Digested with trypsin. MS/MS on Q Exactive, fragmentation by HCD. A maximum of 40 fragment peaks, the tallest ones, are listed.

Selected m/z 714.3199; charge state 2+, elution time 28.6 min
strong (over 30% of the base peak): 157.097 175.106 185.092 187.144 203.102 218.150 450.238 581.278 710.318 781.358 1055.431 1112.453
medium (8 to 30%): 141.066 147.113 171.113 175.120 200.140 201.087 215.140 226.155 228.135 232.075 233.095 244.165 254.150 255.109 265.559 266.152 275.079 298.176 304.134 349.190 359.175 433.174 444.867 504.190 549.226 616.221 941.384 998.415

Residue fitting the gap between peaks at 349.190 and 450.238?
Here the gap is 101.048, a match for threonine (T) with its residue mass of 101.048.

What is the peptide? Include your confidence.
TTLGGGC(cam)AEMTMAK (99%)

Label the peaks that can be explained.
147.113 is y1, 218.150 is y2, 349.190 is y3, 450.238 is y4, 581.278 is y5, 710.318 is y6, 781.358 is y7, 941.384 is y8, 998.415 is y9, 1055.431 is y10, 1112.453 is y11, 203.102 is b2, 200.140 is y2-H2O, 185.092 is b2-H2O, 298.176 is b3-H2O, 175.106 is a2, 171.113 is int LG, 187.144 is int TL-CO, 201.087 is int AE, 215.140 is int TL, 228.135 is int LGG, 232.075 is int C(cam)A, 233.095 is int MT, 275.079 is int GGC(cam), 304.134 is int TMA, 433.174 is int AEMT

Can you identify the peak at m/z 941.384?
At m/z 941.384 the ion is y8, which denotes the last 8 residues (CAEMTMAK), charge 1+.